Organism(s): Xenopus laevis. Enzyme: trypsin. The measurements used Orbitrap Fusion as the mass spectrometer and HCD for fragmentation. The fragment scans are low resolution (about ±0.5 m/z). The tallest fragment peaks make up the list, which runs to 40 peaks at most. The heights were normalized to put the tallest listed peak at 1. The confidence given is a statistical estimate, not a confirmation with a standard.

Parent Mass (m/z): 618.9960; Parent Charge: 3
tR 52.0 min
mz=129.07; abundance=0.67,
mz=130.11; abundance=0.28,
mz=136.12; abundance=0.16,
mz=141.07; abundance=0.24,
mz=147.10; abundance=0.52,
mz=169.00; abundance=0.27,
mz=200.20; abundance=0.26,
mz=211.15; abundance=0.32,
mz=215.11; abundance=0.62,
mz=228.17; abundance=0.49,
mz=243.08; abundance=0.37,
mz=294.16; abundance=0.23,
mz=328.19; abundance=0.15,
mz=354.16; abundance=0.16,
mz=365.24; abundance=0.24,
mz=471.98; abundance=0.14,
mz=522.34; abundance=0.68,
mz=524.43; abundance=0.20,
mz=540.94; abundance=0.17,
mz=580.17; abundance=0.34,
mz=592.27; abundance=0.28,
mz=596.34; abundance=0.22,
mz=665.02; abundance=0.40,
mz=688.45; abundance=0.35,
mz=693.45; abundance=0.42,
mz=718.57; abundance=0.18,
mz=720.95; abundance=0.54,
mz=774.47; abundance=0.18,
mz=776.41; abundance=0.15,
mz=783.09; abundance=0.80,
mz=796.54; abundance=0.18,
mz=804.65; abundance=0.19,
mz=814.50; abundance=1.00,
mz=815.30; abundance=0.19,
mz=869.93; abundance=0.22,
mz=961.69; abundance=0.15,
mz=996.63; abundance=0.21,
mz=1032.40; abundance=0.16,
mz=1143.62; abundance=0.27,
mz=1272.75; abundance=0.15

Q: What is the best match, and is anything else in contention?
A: VQGGGALEDSHLVAGVAFK
Assignment confidence: 99%
Close rivals: none in contention

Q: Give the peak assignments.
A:
y1 +K: 147.10
y2 +F: 294.16
y3 +A: 365.24
y6 +AGV: 592.27
y8 +LV: 804.65
y11 +DSH: 1143.62
y12 +E: 1272.75
y13 2+ +L: 693.45
y16 3+ +GGA: 524.43
y17 2+ +G: 814.50
b2 +VQ: 228.17
y1-H2O: 129.07
b2-NH3: 211.15
a2 or b5 2+: 200.20
y18-NH3 2+ or y18-H2O 2+: 869.93